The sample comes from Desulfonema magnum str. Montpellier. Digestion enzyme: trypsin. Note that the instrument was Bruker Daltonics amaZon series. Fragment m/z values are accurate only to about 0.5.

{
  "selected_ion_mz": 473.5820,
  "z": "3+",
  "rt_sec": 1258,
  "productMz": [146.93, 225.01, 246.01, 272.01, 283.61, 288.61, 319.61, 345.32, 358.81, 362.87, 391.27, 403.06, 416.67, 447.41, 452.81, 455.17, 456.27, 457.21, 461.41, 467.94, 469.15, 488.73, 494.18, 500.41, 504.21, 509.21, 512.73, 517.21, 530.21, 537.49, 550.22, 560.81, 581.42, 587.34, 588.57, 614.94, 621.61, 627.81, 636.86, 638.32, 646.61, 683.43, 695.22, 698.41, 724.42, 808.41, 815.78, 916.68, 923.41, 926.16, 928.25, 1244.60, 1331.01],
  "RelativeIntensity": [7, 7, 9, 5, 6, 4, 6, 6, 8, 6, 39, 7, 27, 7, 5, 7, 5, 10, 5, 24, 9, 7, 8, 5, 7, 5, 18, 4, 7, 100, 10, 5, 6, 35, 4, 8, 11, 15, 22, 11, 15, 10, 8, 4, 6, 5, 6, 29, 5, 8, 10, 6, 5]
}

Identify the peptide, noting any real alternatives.
TRHNEGHIEVVK, very high, 99%

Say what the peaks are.
- y1, 146.93
- y2, 246.01
- b5++, 319.61
- y3, 345.32
- y6++, 362.87
- y7++, 391.27
- b7++, 416.67
- y4-NH3, 457.21
- precursor-H2O+++, 467.94
- b4, 509.21
- y9++, 512.73
- b9++, 537.49
- y10++, 581.42
- y5 or b10++, 587.34
- b11-H2O++, 627.81
- b11++, 636.86
- b5, 638.32
- b6, 695.22
- y6, 724.42

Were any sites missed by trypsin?
The chain stayed uncut after R2, which makes 1.